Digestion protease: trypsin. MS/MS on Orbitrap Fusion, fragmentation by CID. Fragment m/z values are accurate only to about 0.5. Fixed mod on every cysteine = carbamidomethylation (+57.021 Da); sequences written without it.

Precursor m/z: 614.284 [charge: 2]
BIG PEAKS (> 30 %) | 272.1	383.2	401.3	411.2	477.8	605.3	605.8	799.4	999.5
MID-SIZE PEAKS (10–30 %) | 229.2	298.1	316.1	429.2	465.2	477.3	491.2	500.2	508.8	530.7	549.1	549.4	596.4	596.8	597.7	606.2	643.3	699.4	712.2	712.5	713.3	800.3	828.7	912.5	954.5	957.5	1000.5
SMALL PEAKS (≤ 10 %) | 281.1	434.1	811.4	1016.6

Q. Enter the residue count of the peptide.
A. It contains 10 residues.

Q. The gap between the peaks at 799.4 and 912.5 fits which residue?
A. The residue mass of leucine or isoleucine (L/I) is 113.1, which matches the gap of 113.1.

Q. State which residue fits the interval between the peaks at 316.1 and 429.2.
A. The two peaks differ by 113.1; this matches leucine or isoleucine (L/I), residue mass 113.1.

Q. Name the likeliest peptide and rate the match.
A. LDSLSYDQMR [very strong]

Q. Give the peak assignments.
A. 229.2 (b2+); 298.1 (b3-H2O+); 316.1 (b3+); 401.3 (a4+); 411.2 (b4-H2O+); 429.2 (b4+); 434.1 (y3+); 549.4 (y4+); 605.3 (precursor-H2O++); 712.5 (y5+); 799.4 (y6+); 800.3 (y6+ iso1); 912.5 (y7+); 999.5 (y8+); 1000.5 (y8+ iso1)

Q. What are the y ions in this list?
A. y3, y4, y5, y6, y7 and y8.